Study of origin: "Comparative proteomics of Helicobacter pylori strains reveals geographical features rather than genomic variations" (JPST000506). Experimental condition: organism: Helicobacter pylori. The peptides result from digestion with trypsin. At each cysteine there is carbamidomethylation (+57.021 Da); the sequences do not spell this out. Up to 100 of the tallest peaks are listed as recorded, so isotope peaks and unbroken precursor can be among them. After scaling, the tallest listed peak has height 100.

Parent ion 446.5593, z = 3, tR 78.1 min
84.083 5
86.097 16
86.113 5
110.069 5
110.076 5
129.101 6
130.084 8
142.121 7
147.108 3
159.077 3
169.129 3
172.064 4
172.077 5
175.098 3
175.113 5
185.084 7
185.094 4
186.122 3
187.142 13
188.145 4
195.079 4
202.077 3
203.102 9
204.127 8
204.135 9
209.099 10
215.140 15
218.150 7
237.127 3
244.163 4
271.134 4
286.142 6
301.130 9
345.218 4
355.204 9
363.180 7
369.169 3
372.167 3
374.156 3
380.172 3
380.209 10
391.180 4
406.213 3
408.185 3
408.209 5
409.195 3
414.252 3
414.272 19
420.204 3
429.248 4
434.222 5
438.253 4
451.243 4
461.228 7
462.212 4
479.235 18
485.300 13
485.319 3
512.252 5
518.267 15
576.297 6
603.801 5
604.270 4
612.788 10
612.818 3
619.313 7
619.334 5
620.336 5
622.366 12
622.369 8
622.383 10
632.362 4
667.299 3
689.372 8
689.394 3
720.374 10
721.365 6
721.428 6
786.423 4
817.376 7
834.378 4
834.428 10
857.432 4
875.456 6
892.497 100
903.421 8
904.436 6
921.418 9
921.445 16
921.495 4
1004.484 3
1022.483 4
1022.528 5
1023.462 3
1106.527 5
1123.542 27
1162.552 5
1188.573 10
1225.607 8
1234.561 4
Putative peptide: ITTTSNTTYHAK (0.99)
Modified residues: none
Theoretical neutral mass: 1336.6623 Da
Precursor mass error: -4.6 ppm
Share of listed intensity explained: 29%
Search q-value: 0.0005
Peaks accounted for:
- 218.150: y2
- 355.204: y3
- 518.267: y4
- 619.313: y5
- 720.374: y6
- 921.445: y8
- 461.228: y8++
- 1022.483: y9
- 1123.542: y10
- 612.788: y11++
- 215.140: b2
- 129.101: y1-H2O
- 130.084: y1-NH3
- 817.376: y7-NH3
- 409.195: y7-NH3++
- 903.421: y8-H2O
- 1004.484: y9-H2O
- 1106.527: y10-NH3
- 603.801: y11-H2O++
- 187.142: a2
- 372.167: internal YHA
- 391.180: internal TTTS
- 86.097: imm L/I
- 110.069: imm H
- 188.145: a2 M+1
Apparently also in the isolation window: GNVHAPIGK/2 at m/z 446.75, with y2 204.135, y4 414.272, b5 479.235, y6 622.366, b7 689.372